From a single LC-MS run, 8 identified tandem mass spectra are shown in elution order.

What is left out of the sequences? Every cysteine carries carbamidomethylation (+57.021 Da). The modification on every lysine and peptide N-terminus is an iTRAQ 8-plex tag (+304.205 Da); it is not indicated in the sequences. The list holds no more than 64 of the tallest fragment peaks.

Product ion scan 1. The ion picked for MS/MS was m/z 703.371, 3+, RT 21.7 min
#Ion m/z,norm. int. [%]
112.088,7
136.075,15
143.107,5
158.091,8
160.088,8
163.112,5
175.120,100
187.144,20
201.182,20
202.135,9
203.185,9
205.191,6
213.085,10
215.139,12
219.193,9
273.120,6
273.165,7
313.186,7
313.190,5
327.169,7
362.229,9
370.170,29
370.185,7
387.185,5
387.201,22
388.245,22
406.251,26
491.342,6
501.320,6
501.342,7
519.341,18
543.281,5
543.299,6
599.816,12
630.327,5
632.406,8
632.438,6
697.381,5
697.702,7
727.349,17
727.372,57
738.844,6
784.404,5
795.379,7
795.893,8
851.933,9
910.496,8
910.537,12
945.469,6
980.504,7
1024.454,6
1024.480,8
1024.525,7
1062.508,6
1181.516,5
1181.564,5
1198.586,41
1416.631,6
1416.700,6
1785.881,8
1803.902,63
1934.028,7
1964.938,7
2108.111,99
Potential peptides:
  TIIYDNSNRPSGVPDR, 99%
Bond coverage: 9 of 15
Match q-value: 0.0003
Fragment matches: 175.120: y1; 2108.111: p; 727.372: y7; 1198.586: y11; 370.170: y3-NH3; 387.201: y3; 519.341: b2; 136.075: imm Y; 851.933: y15(2+); 158.091: y1-NH3; 795.379: y14(2+); 1934.028: b15; 697.702: p-NH3(3+); 112.088: imm R-NH3; 501.342: b2-H2O; 980.504: y9-NH3; 273.120: y2-NH3; 491.342: a2; 632.438: b3; 738.844: y13(2+); 630.327: y6; 543.281: y5; 697.381: p-H2O(3+); 1181.564: y11-NH3

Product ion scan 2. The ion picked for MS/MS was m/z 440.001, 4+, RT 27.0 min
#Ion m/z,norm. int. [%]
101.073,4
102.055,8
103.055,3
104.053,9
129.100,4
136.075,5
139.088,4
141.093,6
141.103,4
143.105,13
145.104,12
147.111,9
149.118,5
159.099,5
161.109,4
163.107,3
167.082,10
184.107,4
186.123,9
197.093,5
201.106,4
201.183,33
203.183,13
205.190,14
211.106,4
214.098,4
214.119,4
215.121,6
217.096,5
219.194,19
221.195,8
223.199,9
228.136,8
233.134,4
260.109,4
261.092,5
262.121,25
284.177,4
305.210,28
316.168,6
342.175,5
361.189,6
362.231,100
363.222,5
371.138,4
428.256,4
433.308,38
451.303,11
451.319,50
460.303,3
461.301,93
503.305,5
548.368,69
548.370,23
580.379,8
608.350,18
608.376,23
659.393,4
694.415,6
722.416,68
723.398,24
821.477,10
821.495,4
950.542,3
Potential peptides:
  GVFNVQMEPK, 99%
Bond coverage: 7 of 9
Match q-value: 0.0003
Fragment matches: 362.231: b1; 461.301: b2; 722.416: b4; 451.319: y1; 433.308: a2; 305.210: cleaved tag; 548.370: y2; 608.376: b3; 821.477: b5; 104.053: imm M; 186.123: internal-NV-CO; 228.136: internal-VQ; 580.379: a3; 102.055: imm E; 694.415: a4; 361.189: internal-VFN; 261.092: internal-ME; 342.175: internal-NVQ; 214.119: internal-NV; 659.393: y3-H2O

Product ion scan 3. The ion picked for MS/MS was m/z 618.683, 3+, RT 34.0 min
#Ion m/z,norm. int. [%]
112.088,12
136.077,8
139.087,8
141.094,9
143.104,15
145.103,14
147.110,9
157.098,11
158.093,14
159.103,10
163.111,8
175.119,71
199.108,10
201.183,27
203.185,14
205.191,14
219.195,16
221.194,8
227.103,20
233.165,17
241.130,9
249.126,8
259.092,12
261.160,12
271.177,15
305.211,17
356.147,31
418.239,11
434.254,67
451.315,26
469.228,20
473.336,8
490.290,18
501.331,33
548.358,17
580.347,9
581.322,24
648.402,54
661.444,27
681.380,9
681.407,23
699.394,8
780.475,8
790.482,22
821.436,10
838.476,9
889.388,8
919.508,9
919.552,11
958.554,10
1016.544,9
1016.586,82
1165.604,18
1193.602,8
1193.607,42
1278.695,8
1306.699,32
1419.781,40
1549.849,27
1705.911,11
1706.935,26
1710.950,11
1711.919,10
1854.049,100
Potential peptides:
  EFTRPEEIIFLR, 99%
Bond coverage: 9 of 11
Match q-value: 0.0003
Fragment matches: 1854.049: p; 1016.586: y8; 175.119: y1; 434.254: b1; 1193.607: b7; 1419.781: b9; 1306.699: b8; 356.147: internal-PEE; 1549.849: b10-NH3; 661.444: y5; 581.322: b2; 790.482: y6; 469.228: internal-PEEI; 227.103: internal-PE; 233.165: internal-IF-CO; 548.358: y4; 305.211: cleaved tag; 271.177: y2-NH3; 158.093: y1-NH3; 259.092: internal-EE; 112.088: imm R-NH3; 261.160: internal-IF; 418.239: y3-NH3; 821.436: b4-NH3; 199.108: internal-PE-CO; 919.508: y7; 838.476: b4; 1278.695: a8; 249.126: internal-FT

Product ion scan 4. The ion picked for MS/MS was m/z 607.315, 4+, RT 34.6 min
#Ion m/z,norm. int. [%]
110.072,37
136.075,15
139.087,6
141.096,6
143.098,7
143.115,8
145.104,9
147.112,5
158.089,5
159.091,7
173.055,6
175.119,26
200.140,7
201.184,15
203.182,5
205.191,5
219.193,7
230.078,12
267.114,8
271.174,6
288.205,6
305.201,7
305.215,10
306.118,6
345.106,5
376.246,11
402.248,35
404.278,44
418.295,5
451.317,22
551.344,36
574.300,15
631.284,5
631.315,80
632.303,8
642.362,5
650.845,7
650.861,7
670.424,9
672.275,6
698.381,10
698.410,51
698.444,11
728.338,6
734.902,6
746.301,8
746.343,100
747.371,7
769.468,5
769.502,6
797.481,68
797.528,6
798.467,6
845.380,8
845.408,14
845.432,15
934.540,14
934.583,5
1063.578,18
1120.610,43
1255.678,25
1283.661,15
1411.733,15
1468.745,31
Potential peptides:
  VFFVHEGYQGLVDGGDNIR, 99%
Bond coverage: 17 of 18
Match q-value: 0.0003
Fragment matches: 746.343: y7; 631.315: y6; 797.481: b4; 698.410: b3; 404.278: b1; 1120.610: b7; 110.072: imm H; 551.344: b2; 402.248: y3; 1468.745: b10; 175.119: y1; 1255.678: a8; 1063.578: b6; 136.075: imm Y; 1283.661: b8; 574.300: y5; 1411.733: b9; 845.408: y8; 934.540: b5; 230.078: internal-DN; 670.424: a3; 288.205: y2; 271.174: y2-NH3; 728.338: y7-H2O; 173.055: internal-DG; 345.106: internal-DGGD; 158.089: y1-NH3

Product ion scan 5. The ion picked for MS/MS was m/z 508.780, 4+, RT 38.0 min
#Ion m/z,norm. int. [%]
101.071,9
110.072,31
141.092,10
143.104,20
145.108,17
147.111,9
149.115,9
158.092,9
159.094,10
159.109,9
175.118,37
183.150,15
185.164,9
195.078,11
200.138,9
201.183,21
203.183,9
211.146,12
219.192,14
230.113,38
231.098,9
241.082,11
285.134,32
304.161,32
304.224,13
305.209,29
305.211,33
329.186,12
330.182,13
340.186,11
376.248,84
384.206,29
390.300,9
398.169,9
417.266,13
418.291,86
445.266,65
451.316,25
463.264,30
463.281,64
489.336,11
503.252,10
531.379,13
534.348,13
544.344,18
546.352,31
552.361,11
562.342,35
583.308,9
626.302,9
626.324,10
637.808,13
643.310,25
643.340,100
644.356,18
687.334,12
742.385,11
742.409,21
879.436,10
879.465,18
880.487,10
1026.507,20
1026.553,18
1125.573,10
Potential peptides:
  IQLVEEELDRAQER, 99%
Bond coverage: 8 of 13
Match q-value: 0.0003
Fragment matches: 418.291: b1; 175.118: y1; 305.211: cleaved tag; 304.161: y2; 546.352: b2; 330.182: y5(2+); 637.808: y10(2+); 687.334: y11(2+); 503.252: y4; 390.300: a1; 158.092: y1-NH3; 101.071: imm Q

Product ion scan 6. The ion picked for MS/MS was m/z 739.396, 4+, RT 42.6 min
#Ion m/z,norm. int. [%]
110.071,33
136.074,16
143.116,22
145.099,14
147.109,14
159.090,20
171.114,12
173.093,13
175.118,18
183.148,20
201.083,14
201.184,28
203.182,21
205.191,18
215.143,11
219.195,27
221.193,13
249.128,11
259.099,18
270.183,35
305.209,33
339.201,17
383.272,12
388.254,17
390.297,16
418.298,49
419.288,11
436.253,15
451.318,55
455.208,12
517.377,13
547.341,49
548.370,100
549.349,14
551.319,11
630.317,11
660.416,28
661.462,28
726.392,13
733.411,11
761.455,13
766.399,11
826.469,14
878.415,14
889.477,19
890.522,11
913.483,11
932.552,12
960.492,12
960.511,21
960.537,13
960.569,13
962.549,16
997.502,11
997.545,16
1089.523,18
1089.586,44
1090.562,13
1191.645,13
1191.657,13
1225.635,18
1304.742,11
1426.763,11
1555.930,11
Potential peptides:
  IEIGDGAELTAEFLYDEVHPK, 99%
Bond coverage: 10 of 20
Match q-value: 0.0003
Fragment matches: 548.370: y2; 451.318: y1; 547.341: b2; 418.298: b1; 1089.586: b8; 110.071: imm H; 660.416: b3; 889.477: b6; 136.074: imm Y; 390.297: a1; 1191.645: y7; 960.537: b7; 726.392: y9(2+)

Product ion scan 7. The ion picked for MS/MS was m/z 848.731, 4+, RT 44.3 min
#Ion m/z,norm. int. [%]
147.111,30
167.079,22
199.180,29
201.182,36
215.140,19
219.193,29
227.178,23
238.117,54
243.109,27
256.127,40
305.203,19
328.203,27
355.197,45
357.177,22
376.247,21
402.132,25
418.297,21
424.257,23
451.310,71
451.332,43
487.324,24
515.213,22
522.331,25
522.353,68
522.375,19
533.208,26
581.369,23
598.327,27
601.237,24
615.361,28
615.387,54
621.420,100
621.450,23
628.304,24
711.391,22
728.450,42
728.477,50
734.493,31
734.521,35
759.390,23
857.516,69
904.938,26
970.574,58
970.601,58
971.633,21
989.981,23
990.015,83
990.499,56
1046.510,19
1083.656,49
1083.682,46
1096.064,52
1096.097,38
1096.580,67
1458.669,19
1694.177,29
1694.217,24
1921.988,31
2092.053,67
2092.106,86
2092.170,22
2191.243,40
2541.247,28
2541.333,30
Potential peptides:
  AFSEADMERPLQELGLVPSAVLIVAK, 90%
Bond coverage: 9 of 25
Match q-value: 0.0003
Fragment matches: 621.420: y3; 451.310: y1; 522.353: y2; 2092.053: b16; 238.117: internal-PSA-H2O; 1096.064: b17(2+); 355.197: internal-VPSA; 256.127: internal-PSA; 734.493: y4; 904.938: b13(2+); 989.981: b15(2+); 376.247: b1

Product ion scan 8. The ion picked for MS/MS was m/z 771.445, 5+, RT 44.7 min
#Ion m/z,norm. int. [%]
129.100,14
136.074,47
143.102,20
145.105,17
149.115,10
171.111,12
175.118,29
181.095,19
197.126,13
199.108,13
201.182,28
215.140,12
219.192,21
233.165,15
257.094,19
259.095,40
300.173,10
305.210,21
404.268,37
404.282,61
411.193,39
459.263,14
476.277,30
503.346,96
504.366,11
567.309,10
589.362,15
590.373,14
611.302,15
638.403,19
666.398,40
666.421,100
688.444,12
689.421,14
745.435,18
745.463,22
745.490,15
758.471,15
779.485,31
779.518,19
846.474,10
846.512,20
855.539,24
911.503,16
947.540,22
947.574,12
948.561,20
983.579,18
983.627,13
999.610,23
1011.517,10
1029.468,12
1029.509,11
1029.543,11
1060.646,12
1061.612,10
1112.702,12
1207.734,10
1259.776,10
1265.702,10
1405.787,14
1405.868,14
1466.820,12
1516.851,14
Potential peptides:
  VVYIFGPPVKEPPTDVTPTFLTTGVLSTLR, 99%
Bond coverage: 15 of 29
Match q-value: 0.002
Fragment matches: 666.421: b3; 503.346: b2; 404.282: b1; 136.074: imm Y; 779.485: b4; 476.277: y4; 175.118: y1; 947.540: y9; 745.463: y7; 305.210: cleaved tag; 846.512: y8; 638.403: a3; 181.095: internal-PT-H2O; 983.579: b6; 911.503: y17(2+); 589.362: y5; 611.302: internal-PPTDVT; 758.471: internal-PVKE; 459.263: y4-NH3; 1405.787: y13; 197.126: internal-PV; 199.108: internal-PT; 171.111: internal-PT-CO; 688.444: y6; 1060.646: y10

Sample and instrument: Organism of origin: Felis catus. The sample: time: 7 days post-infection. Protease: trypsin. Measured on TripleTOF 5600.